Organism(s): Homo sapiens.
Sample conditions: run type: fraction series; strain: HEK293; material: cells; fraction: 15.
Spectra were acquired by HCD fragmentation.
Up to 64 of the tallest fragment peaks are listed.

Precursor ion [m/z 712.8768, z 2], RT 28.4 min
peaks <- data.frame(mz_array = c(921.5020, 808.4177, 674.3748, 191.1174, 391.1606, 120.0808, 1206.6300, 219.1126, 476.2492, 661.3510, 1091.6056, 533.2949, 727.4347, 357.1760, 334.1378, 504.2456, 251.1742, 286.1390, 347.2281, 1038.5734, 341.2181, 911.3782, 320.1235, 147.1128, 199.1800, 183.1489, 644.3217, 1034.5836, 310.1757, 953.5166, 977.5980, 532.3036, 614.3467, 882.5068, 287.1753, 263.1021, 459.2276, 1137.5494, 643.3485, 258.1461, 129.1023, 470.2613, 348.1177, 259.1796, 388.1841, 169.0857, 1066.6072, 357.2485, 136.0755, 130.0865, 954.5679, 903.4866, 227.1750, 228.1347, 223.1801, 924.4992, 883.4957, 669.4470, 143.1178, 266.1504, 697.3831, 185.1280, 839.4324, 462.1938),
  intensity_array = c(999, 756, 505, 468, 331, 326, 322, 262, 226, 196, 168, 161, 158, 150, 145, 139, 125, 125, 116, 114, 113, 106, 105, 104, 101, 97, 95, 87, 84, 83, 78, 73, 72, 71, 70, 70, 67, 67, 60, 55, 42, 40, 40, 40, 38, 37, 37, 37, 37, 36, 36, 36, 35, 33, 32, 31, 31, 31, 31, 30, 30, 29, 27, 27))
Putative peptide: AFDGIIFQGQ(deam)SLK (prob. 0.90) / AFDGIIFQ(deam)GQSLK (prob. 0.10)
Error: +3.0 ppm | Explained intensity: 66% | Bond coverage: 9 of 12 | Organism: Homo sapiens | Measured neutral mass: 1423.739 Da | Residues whose order the peaks leave open: A1-F2, G9-Q10, S11-L12
Identified fragments for the first candidate: {"147.1128": "y1", "347.2281": "y3", "533.2949": "y5", "661.3510": "y6", "808.4177": "y7", "921.5020": "y8", "1034.5836": "y9", "1091.6056": "y10", "1206.6300": "y11", "219.1126": "b2", "334.1378": "b3", "391.1606": "b4", "504.2456": "b5", "129.1023": "y1-H2O", "130.0865": "y1-NH3", "644.3217": "y6-NH3", "903.4866": "y8-H2O", "191.1174": "a2", "476.2492": "a5", "199.1800": "internal II-CO", "227.1750": "internal II", "263.1021": "internal FD", "286.1390": "internal DGI", "320.1235": "internal FDG", "462.1938": "internal FQGQ(deam)", "120.0808": "immonium F"}